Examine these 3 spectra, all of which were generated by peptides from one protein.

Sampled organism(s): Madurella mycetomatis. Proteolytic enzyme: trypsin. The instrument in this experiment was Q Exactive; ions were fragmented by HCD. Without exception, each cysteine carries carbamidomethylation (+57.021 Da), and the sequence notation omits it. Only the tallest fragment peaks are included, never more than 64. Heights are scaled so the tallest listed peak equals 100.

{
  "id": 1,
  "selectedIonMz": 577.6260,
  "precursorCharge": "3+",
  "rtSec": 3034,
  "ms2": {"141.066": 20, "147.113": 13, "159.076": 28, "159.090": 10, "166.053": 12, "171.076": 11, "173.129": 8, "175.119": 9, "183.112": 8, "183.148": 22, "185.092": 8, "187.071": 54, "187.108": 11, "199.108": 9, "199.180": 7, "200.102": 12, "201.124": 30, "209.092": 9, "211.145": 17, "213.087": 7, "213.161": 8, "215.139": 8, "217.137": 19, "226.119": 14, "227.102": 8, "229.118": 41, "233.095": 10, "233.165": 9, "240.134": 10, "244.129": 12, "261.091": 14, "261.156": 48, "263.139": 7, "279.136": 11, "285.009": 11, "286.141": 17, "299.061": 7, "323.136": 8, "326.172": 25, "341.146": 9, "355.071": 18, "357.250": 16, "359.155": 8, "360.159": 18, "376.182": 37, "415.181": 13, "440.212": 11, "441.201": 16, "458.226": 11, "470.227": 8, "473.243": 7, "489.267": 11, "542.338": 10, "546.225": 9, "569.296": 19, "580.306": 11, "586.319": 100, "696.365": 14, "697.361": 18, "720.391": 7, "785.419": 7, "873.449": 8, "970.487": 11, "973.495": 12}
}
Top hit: GEVEMIVTSAQPLDNK
Conf.: 99%
Lower-ranked matches: none
Labelled peaks:
147.113 y1
159.076 a2
173.129 internal VT-28
183.112 internal VT-18
183.148 internal PL-28
187.071 b2
200.102 internal AQ
201.124 internal VT
211.145 internal PL
213.161 internal IV
226.119 internal QP
229.118 internal EV
233.095 internal EM-28
244.129 y2-17
261.091 internal EM
261.156 y2
286.141 b3
326.172 internal PLD
359.155 y3-17
360.159 internal VEM
376.182 y3
415.181 b4
440.212 internal PLDN
473.243 internal VEMI
489.267 y4
546.225 b5
569.296 y5-17
586.319 y5
696.365 y6-18
785.419 y7
973.495 y9

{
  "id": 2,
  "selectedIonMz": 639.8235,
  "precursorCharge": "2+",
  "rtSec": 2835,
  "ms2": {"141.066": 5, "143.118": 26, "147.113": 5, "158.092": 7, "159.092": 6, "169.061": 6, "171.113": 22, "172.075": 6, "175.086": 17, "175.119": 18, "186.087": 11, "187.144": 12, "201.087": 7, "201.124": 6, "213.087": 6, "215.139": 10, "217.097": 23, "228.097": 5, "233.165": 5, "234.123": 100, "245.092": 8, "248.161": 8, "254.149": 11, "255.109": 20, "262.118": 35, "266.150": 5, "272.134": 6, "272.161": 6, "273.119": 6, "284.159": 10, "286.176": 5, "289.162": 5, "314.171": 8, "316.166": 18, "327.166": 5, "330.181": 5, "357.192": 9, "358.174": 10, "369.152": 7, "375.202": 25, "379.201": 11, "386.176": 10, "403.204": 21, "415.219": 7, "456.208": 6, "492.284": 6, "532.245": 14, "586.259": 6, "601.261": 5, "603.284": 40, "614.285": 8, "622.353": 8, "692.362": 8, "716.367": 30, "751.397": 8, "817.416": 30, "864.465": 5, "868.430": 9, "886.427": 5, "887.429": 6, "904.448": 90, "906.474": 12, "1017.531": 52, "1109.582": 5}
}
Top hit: NFLSTLAENNR
Conf.: 99%
Lower-ranked matches: none
Labelled peaks:
158.092 y1-17
175.119 y1
187.144 internal TL-28
201.087 internal AE
201.124 internal LS
215.139 internal TL
234.123 a2
245.092 b2-17
262.118 b2
272.134 y2-17
286.176 internal TLA
289.162 y2
314.171 internal LAE
357.192 b3-18
358.174 b3-17
375.202 b3
386.176 y3-17
403.204 y3
415.219 internal TLAE
532.245 y4
586.259 y5-17
603.284 y5
716.367 y6
817.416 y7
887.429 y8-17
904.448 y8
1017.531 y9

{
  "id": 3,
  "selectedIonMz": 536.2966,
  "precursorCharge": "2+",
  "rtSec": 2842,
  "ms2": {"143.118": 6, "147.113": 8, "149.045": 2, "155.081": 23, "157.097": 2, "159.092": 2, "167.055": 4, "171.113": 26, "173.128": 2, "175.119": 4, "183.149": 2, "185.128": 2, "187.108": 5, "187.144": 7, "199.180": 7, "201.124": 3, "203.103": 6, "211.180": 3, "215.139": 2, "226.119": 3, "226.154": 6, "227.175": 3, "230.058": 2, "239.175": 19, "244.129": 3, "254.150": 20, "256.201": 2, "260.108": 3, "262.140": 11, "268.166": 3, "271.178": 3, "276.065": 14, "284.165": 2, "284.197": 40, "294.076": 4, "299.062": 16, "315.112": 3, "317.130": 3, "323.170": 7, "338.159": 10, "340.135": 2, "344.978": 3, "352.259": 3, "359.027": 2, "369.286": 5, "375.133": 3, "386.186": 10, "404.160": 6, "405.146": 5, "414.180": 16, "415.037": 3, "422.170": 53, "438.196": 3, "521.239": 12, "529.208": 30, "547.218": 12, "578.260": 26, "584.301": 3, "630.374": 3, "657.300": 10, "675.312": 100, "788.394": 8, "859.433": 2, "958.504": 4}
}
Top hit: LGLLPGVCDK
Conf.: 99%
Lower-ranked matches: none
Labelled peaks:
143.118 a2
147.113 y1
155.081 internal PG
157.097 internal GV
171.113 b2
199.180 internal LL-28
227.175 internal LL
244.129 y2-18
254.150 internal PGV
256.201 a3
260.108 internal VC
262.140 y2
268.166 internal LPG
276.065 internal CD
284.197 b3
317.130 internal GVC
338.159 y6^2
375.133 internal VCD
386.186 y7-17^2
404.160 y3-18
405.146 y3-17
414.180 internal PGVC
422.170 y3
521.239 y4
529.208 internal PGVCD
578.260 y5
657.300 y6-18
675.312 y6
788.394 y7
958.504 y9

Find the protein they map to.
ATP synthase subunit 5, mitochondrial (MMYC01_205535, A0A175VUL2).

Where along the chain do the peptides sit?
NFLSTLAENNR (117-127), LGLLPGVCDK (128-137), GEVEMIVTSAQPLDNK (147-162).

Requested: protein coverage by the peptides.
The peptides include 37 of the 225 residues of the protein (16%).